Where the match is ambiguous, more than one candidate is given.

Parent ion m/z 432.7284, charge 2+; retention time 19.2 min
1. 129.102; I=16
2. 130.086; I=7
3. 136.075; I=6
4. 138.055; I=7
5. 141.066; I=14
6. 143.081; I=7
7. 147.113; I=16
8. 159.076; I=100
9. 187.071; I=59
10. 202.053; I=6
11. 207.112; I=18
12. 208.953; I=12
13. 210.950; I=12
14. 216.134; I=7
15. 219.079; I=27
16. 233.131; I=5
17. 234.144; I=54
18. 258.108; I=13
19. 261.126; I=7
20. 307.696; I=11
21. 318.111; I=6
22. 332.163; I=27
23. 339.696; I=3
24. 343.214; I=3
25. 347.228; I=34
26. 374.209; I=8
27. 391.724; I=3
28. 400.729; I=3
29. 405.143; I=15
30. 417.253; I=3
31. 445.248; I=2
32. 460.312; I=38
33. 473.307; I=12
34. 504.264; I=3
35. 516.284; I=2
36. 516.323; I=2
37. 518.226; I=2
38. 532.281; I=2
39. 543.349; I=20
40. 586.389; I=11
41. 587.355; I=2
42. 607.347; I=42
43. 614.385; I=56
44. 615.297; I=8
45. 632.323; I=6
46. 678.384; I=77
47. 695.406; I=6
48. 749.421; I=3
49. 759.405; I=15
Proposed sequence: DAAM(+15.99)ILSK
Confidence: 0.99
Close rivals: -
Modifications: oxidation on M4
Monoisotopic mass: 863.4423 Da
Mass error: -0.0 ppm
Matched intensity: 81%
Backbone bonds with an ion: 7 of 7
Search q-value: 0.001
From protein: Large ribosomal subunit protein uL4 (SS50377_18866, V6LLG6)
Protein positions: 153-160
Species: Spironucleus salmonicida
Observed mass: 863.442 Da
Order not shown by the fragments: none
Interpreted peaks: 159.076 -> a2, 678.384 -> y6, 187.071 -> b2, 614.385 -> y6-CH4SO, 234.144 -> y2, 607.347 -> y5, 460.312 -> y4, 347.228 -> y3, 219.079 -> AM(+15.99) internal, 332.163 -> AM(+15.99)I internal, 543.349 -> y5-CH4SO, 129.102 -> y1-H2O, 147.113 -> y1, 405.143 -> b4, 258.108 -> b3, 307.696 -> y6-CH4SO++, 374.209 -> M(+15.99)IL internal, 130.086 -> y1-NH3, 261.126 -> M(+15.99)I internal, 216.134 -> y2-H2O, 143.081 -> AA internal, 233.131 -> M(+15.99)I-CO internal, 339.696 -> y6++, 400.729 -> prec-CH4SO++, 749.421 -> y7, 445.248 -> AM(+15.99)IL internal, 518.226 -> b5

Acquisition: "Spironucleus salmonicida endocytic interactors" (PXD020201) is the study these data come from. The sample under study is from Spironucleus salmonicida. Sample details: extract: native anti-HA co-immunoprecipitation eluate. Proteolytic enzyme: trypsin. Note that the instrument was Orbitrap Fusion Lumos.